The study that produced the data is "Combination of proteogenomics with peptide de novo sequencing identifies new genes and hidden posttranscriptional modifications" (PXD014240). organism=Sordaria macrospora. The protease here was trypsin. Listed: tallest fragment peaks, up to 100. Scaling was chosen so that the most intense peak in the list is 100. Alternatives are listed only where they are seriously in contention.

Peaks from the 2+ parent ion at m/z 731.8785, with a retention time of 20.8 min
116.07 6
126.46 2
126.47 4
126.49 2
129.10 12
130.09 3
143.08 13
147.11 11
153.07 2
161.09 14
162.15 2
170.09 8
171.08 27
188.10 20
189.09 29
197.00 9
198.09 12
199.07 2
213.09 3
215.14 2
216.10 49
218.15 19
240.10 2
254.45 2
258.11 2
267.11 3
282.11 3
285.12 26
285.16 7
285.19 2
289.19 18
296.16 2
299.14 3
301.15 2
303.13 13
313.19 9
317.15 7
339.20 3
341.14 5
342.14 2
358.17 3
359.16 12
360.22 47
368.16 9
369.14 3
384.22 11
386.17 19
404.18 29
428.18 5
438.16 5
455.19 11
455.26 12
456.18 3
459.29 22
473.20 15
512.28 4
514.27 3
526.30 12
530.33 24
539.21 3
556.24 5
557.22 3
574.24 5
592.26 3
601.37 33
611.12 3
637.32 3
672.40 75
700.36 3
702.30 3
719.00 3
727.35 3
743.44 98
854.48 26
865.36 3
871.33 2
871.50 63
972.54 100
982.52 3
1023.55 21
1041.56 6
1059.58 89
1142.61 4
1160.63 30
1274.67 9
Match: STNTSTQAAAAVAAAK
Confidence in the match: 99%
Molecular formula: C59H103N19O24
Theoretical neutral mass: 1461.7423 Da
Bonds covered: 14 of 15
Protein's organism: Sordaria macrospora
Stretches of unproven order: S1-T2
Labelled peaks:
972.54,y(11)
743.44,y(9)
1059.58,y(12)
672.40,y(8)
871.50,y(10)
216.10,int. TN
360.22,y(4)
601.37,y(7)
1160.63,y(13)
404.18,b(4)
189.09,b(2)
171.08,b(2)-H2O
285.12,b(3)-H2O
854.48,y(10)-NH3
530.33,y(6)
459.29,y(5)
188.10,int. TN-CO
386.17,b(4)-H2O
218.15,y(2)
289.19,y(3)
473.20,b(5)-H2O
161.09,a(2)
143.08,int. AA
303.13,b(3)
198.09,int. TN-H2O
129.10,y(1)-H2O
147.11,y(1)
1274.67,y(14)
313.19,int. AAAV
285.16,int. AAAA
317.15,int. TNT
1041.56,y(12)-H2O
574.24,b(6)-H2O
1142.61,y(13)-H2O
299.14,int. TNT-H2O
130.09,y(1)-NH3
592.26,b(6)
301.15,int. TQA